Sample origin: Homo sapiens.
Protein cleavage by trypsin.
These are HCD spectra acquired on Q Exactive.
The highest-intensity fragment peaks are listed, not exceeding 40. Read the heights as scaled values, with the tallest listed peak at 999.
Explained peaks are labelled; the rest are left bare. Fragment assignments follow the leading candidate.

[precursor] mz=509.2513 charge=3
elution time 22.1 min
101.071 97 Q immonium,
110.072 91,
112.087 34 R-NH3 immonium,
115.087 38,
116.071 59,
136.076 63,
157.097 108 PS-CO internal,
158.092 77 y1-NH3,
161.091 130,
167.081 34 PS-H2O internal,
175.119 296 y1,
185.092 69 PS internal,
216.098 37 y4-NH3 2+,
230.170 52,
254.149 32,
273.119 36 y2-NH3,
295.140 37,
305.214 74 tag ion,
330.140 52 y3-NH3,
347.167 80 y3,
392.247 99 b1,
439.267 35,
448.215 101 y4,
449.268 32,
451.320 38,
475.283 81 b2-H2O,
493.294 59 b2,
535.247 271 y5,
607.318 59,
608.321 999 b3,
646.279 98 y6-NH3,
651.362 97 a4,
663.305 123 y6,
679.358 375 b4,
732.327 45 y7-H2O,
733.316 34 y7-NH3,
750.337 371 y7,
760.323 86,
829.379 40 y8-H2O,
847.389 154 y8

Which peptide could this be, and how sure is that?
#1 [TMTpro]-STDAPSQSTGDR [0.99]

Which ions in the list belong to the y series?
y1, y3, y4, y5, y6, y7 and y8.